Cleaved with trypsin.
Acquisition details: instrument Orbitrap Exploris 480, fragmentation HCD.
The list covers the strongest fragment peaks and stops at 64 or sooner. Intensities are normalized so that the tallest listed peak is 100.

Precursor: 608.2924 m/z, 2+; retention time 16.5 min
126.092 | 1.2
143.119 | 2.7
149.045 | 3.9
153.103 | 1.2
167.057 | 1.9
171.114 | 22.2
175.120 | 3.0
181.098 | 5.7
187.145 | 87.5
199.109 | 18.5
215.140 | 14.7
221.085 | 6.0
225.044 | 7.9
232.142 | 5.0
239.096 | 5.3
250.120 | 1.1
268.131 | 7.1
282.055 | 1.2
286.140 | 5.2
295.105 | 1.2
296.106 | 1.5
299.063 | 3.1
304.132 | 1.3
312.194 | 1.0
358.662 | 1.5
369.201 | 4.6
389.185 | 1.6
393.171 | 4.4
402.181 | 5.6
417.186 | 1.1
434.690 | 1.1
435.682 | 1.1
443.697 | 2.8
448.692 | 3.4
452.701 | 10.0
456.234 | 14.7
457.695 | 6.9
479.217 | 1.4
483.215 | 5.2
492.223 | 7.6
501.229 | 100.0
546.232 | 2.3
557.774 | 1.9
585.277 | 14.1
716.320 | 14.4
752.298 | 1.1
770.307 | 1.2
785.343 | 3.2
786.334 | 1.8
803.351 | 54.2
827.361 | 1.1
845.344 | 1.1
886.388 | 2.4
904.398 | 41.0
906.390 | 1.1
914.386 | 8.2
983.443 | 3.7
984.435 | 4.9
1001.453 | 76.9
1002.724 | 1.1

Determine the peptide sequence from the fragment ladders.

Precursor at m/z 608.2924 and 2+, hence neutral mass 1214.570 Da.

y ions: C-terminus first, starting mass water plus a proton (19.018):
y1 175.120: +156.102 = R
y2 232.142: +57.022 = G
y3 369.201: +137.059 = H
y4 456.234: +87.033 = S
y5 585.277: +129.043 = E
y6 716.320: +131.043 = M
y7 803.351: +87.031 = S
y8 904.398: +101.047 = T
y9 1001.453: +97.055 = P
Gap between the last y ion and the whole peptide (MH+): 214.12 = a gap that fits L/I + T (order open)

b ladder as read from the N-terminus, with a proton (1.007) as the base:
b2 215.140: +214.133 = a gap that fits L/I + T (order open)
b3 312.194: +97.054 = P

Putting the steps together: [gap 214.133]PTSMESHGR. This is not a full sequence.

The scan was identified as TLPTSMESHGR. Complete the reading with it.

Gap 214.133 -> TL (214.132)
Peptide mass: 1214.571 Da (calculated).

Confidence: firm
Ions assigned: 175.120 (y_1) | 232.142 (y_2) | 369.201 (y_3) | 456.234 (y_4) | 585.277 (y_5) | 716.320 (y_6) | 358.662 (y_6++) | 803.351 (y_7) | 402.181 (y_7++) | 904.398 (y_8) | 452.701 (y_8++) | 1001.453 (y_9) | 501.229 (y_9++) | 557.774 (y_10++) | 215.140 (b_2) | 312.194 (b_3) | 785.343 (y_7-H2O) | 393.171 (y_7-H2O++) | 886.388 (y_8-H2O) | 443.697 (y_8-H2O++) | 983.443 (y_9-H2O) | 492.223 (y_9-H2O++) | 187.145 (a_2) | 171.114 (int(PT-CO)) | 181.098 (int(PT-H2O)) | 199.109 (int(PT)) | 268.131 (int(PTS-H2O)) | 286.140 (int(PTS))